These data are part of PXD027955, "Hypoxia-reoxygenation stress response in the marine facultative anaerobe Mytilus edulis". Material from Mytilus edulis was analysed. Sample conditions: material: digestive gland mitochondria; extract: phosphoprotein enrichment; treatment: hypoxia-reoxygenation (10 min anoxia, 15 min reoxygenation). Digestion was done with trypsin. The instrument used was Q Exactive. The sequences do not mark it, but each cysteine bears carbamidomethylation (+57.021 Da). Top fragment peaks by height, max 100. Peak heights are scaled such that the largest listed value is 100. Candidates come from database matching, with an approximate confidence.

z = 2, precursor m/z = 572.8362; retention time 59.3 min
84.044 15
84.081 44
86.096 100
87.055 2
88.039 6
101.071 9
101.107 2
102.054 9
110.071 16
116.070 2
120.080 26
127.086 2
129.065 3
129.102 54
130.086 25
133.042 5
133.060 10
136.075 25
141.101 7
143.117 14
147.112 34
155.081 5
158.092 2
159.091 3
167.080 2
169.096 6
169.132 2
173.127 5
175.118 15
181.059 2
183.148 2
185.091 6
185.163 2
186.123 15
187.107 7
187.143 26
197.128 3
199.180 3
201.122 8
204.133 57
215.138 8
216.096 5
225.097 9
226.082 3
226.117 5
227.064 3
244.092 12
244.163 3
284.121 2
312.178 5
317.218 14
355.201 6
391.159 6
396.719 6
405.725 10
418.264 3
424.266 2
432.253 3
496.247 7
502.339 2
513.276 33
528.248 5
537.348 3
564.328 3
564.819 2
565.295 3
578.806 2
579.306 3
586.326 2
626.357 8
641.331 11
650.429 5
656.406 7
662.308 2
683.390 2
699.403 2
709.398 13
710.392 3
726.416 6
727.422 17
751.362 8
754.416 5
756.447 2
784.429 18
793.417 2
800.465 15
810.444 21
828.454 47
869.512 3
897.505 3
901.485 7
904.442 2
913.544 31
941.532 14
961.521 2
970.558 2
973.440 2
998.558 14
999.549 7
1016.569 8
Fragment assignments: 84.044 is imm Q-NH3 | 84.081 is imm K-NH3 | 86.096 is imm L/I | 88.039 is imm D | 101.071 is imm Q | 101.107 is imm K | 129.102 is y1-H2O | 130.086 is y1-NH3 | 147.112 is y1 | 186.123 is y2-H2O | 187.107 is y2-NH3 | 187.143 is LT-CO internal | 197.128 is LT-H2O internal | 204.133 is y2 | 215.138 is LT internal | 216.096 is QD-CO internal | 244.092 is QD internal | 317.218 is y3 | 355.201 is b6-H2O 2+ | 405.725 is b7-H2O 2+ | 418.264 is y4 | 496.247 is b4-NH3 | 513.276 is b4 | 564.328 is prec-NH3 2+ | 626.357 is b5 | 709.398 is b6-H2O | 810.444 is b7-H2O | 828.454 is b7 | 913.544 is a8 | 941.532 is b8 | 970.558 is y9-H2O | 998.558 is b9
Plausible peptides:
  RLQDLTTIGK	99%
Mods: none | Elemental formula: C49H89N15O16 | Error: -2.9 ppm | Backbone bonds with an ion: 6 of 9 | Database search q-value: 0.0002 | Protein: Ubiquinone biosynthesis protein (MEDL_40798, A0A8S3TB03) | Position in protein: 223-232 | Species: Mytilus edulis | Precursor neutral mass: 1143.658 Da | Order not shown by the fragments: R1-D4